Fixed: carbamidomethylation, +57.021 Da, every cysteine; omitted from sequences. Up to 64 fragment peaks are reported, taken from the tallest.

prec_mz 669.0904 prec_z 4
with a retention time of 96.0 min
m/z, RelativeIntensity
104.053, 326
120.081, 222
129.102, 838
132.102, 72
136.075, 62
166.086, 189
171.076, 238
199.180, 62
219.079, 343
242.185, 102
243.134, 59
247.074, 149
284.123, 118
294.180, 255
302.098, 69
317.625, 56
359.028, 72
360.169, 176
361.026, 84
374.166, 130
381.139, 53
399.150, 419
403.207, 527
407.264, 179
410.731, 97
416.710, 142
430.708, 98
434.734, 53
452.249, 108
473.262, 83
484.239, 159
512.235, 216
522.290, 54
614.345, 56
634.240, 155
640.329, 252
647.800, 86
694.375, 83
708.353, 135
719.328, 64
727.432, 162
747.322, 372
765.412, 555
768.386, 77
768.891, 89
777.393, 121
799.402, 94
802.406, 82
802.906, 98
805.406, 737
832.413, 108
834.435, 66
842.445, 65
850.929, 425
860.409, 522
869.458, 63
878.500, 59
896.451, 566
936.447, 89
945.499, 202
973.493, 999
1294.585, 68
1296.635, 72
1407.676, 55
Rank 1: DMACRIILPPEKELAMPGEDLKF - confident
Formula: C118H193N29O35S3; Calculated monoisotopic mass: 2672.3376 Da; Matched intensity: 69%; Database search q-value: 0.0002; Source protein: Elongation factor Tu, mitochondrial (TUFM, P49411); Location: 387-409; Taxon: Homo sapiens; Residues whose order the peaks leave open: A3-R5, P10-E11, K12-E13, L14-A15, G18-E19
Fragment assignments:
- 104.05: M immonium
- 120.08: F immonium
- 166.09: y1
- 219.08: a2
- 242.19: int. LK
- 243.13: int. EL
- 247.07: b2
- 284.12: int. PGE
- 294.18: y2
- 302.10: int. GED
- 317.63: b5^2
- 374.17: b6^2
- 399.15: int. PGED
- 403.21: y7^2
- 407.26: y3
- 430.71: b7^2
- 452.25: int. PPEK
- 484.24: int. PEKE
- 512.24: int. PGEDL
- 522.29: y4
- 634.24: b5
- 640.33: y22^4
- 694.38: int. PPEKEL
- 708.35: y6
- 719.33: a6
- 747.32: b6
- 768.39: b13-18^2
- 768.89: b13-18^2 isotope
- 777.39: b13^2
- 802.41: y14^2
- 802.91: y14^2 isotope
- 805.41: y7
- 832.41: a7
- 850.93: y15^2
- 860.41: b7
- 869.46: b15^2
- 936.45: y8
- 945.50: a8
- 973.49: b8
- 1296.64: b11

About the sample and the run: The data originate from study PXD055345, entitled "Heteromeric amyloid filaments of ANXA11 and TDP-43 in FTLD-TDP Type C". Origin (species): Homo sapiens. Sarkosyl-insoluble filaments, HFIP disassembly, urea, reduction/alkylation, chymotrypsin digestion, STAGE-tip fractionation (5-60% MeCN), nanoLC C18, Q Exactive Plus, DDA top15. Sample details: material: prefrontal cortex, sarkosyl-insoluble filament extract; clinical group: FTLD-TDP type C; extract: sarkosyl-insoluble, chymotrypsin digest; fraction: 1. Digestion protease: chymotrypsin. The spectra come from Q Exactive Plus, and fragmentation was by HCD.